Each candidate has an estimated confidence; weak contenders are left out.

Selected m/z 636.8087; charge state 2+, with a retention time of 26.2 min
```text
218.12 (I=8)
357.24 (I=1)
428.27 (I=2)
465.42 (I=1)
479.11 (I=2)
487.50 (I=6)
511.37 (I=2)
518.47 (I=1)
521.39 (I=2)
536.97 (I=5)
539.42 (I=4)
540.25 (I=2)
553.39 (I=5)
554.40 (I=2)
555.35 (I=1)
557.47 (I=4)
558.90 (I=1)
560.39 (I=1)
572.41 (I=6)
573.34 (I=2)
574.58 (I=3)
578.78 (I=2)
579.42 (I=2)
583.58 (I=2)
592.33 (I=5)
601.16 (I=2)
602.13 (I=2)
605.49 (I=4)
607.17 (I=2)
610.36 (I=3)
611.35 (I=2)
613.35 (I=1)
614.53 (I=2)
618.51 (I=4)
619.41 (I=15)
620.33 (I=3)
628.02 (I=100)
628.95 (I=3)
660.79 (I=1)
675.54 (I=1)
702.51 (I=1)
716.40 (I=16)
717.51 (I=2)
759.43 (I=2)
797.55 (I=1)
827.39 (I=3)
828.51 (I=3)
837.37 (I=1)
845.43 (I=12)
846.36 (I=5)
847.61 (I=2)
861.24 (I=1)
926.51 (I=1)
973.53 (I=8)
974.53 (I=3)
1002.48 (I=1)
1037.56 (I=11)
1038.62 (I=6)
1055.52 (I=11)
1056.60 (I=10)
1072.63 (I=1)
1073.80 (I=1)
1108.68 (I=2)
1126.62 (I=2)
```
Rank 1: EAVKEYGYDAK
Probability correct: 0.99
Molecular formula: C57H85N13O20
Calculated mass: 1271.6034 Da
Precursor mass error: -0.4 ppm
Explained intensity: 65%
Bond coverage: 7 of 10
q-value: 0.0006
Neutral mass: 1271.603 Da
Order taken from the database: G7-D9, A10-K11
Fragment annotation:
628.02: precursor-H2O++
716.40: y6
845.43: y7
1037.56: b9-H2O
1055.52: b9
218.12: y2
973.53: y8
572.41: y10++
487.50: y8++
846.36: y7 isotope
553.39: y5
536.97: y9++
539.42: b5-H2O
557.47: b5
974.53: y8 isotope
827.39: y7-H2O
554.40: y5 isotope
717.51: y6 isotope

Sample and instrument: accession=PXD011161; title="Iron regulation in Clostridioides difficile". Sample source (organism): Clostridioides difficile 050-P50-2011. Experimental condition: material: cells (cytoplasmic proteome); genotype: wild type; treatment: low iron; dose: 0.2 µM iron; time: exponential growth phase; medium: Clostridium difficile minimal medium (CDMM). Proteolysis was carried out with trypsin. The peptide ions were fragmented by CID; the mass spectrometer was LTQ Orbitrap Elite. Fragment masses are of low resolution, good to about 0.5 m/z.